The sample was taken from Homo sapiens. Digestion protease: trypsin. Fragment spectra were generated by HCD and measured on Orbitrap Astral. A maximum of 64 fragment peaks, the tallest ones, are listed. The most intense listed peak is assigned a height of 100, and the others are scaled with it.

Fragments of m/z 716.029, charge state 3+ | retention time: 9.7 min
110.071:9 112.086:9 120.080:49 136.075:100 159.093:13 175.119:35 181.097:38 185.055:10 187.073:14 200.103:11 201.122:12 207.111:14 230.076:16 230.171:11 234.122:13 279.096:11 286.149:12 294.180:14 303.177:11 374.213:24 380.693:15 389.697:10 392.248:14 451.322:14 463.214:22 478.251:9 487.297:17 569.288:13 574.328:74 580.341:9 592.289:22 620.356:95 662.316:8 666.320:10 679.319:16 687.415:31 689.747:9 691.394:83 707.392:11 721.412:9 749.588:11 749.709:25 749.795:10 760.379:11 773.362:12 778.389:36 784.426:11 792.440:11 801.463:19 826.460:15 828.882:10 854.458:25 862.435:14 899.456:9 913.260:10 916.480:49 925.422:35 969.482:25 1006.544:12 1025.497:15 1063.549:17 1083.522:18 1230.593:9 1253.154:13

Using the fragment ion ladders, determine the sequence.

The precursor sits at m/z 716.029 with charge 3+, so the neutral mass is 2145.065 Da.

Start at 19.018 (water plus a proton) and follow the y series from the C-terminus:
y1 175.119: +156.101 = R
y2 303.177: +128.058 = Q
y3 374.213: +71.036 = A
y4 487.297: +113.084 = L/I
y5 574.328: +87.031 = S
y6 687.415: +113.087 = L/I
y7 801.463: +114.048 = N
y8 916.480: +115.017 = D
y9 1063.549: +147.069 = F
Step from the last y ion to MH+: 1082.52 = a gap, left open

b ions read from the N-terminal end; the starting point is a proton (1.007):
b1 392.248: +391.241 = S with the terminal +304.21
b3 620.356: +228.108 = possibly D + L/I, or E + V, or M + P
b4 691.394: +71.038 = A
b5 854.458: +163.064 = Y
b6 969.482: +115.024 = D
b7 1083.522: +114.040 = N
b8 1230.593: +147.071 = F

So far the sequence reads [TMTpro]-S<gap 228.108>AYDNFDNLSLAQR, with masses in place of the unread parts. Read L as L or I.

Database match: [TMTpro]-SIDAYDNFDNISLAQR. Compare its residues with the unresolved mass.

ID accounts for the 228.108 gap (calc. 228.111).
The peptide's calculated mass is 2145.066 Da.

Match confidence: 99%
Annotated peaks: 136.075 = immonium Y; 620.356 = b3; 691.394 = b4; 574.328 = y5; 120.080 = immonium F; 916.480 = y8; 175.119 = y1; 687.415 = y6; 969.482 = b6; 854.458 = b5; 374.213 = y3; 463.214 = int. IDAY; 801.463 = y7; 1083.522 = b7; 487.297 = y4; 1063.549 = y9; 230.076 = int. DN; 826.460 = a5; 392.248 = b1; 286.149 = y2-NH3; 201.122 = int. IS; 279.096 = int. YD; 303.177 = y2; 784.426 = y7-NH3; 200.103 = int. AQ; 899.456 = y8-NH3; 112.086 = immonium R-NH3; 1230.593 = b8